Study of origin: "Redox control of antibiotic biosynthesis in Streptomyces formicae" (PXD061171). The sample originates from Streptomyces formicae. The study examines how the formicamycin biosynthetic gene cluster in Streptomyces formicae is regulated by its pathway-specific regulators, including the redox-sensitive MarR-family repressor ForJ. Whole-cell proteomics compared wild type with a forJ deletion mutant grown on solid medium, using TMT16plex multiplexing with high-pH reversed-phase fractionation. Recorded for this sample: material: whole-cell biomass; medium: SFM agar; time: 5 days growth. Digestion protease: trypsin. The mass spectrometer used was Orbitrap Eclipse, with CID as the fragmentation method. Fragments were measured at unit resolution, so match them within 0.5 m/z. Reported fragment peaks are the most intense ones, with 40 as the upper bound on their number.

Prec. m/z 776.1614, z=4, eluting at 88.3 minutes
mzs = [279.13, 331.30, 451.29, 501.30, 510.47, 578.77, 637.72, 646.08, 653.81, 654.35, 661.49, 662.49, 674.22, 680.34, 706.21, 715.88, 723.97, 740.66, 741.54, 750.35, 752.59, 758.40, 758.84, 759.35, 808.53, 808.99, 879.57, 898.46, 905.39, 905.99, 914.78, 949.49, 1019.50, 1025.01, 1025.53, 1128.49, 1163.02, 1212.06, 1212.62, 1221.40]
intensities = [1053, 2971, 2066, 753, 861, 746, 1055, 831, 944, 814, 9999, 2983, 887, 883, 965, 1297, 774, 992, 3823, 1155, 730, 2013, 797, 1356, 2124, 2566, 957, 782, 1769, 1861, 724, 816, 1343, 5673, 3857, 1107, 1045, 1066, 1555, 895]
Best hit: (+304.21)-VENAETAWTADYTAGQEISVPLK(+304.21)
Chance of being right: 0.90
PTMs: a TMTpro tag on the N-terminus and a TMTpro tag on K23; Chemical formula: C126[13C]14H219N29[15N]4O45; Monoisotopic mass: 3100.6214 Da; Mass error: -1.6 ppm; Backbone bonds with an ion: 7 of 22; From protein: Phosphoribosylformylglycinamidine synthase subunit PurQ (purQ, A0A291QBR7); Protein positions: 120-142; Protein's organism: Streptomyces formicae; Precursor neutral mass: 3100.616 Da; Order not shown by the fragments: V1-A7, A10-Y12, T13-A14, G15-V20, P21-L22
Annotation: 661.49 y3, 662.49 y3 13C, 331.30 y3++, 451.29 y1, 905.39 b14-H2O++, 1019.50 b7, 1128.49 y18++ or b18++, 1212.06 b20-H2O++, 653.81 b9++, 1221.40 b20++, 510.47 b7++, 949.49 y15++, 898.46 y14++, 723.97 y11++, 914.78 b14++